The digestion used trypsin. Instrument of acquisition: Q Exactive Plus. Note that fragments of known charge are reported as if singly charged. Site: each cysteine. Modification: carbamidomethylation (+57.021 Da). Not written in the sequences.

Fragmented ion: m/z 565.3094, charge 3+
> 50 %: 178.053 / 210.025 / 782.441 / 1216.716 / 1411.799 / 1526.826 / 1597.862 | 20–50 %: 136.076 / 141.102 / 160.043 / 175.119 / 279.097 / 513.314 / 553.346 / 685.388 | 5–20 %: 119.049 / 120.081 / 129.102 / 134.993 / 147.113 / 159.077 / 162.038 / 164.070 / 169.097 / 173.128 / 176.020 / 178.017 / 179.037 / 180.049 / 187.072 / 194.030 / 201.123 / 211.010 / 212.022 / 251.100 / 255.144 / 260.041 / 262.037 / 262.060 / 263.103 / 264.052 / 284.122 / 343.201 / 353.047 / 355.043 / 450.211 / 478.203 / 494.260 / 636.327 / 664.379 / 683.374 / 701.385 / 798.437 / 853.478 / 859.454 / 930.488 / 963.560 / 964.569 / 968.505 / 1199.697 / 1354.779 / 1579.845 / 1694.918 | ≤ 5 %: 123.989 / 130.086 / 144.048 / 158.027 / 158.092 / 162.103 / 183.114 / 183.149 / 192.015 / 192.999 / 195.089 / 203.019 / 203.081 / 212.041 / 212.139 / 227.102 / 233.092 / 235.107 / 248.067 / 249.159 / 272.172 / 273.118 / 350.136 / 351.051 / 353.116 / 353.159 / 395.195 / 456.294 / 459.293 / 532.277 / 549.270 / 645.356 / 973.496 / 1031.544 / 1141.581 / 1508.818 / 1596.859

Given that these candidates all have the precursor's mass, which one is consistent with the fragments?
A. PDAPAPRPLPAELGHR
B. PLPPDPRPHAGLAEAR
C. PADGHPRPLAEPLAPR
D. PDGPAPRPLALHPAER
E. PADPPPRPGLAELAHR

The answer is C, PADGHPRPLAEPLAPR.

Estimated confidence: near certain, 99%
Annotated peaks: a2 141.102, y1-NH3 158.092, b2 169.097, y1 175.119, y2-NH3 255.144, y2 272.172, b3 284.122, a5 450.211, y4 456.294, b5 478.203, y5 553.346, y6-H2O 664.379, y9 963.560, b11 1141.581, y11-NH3 1199.697, y11 1216.716, y15-NH3 1579.845, y15 1596.859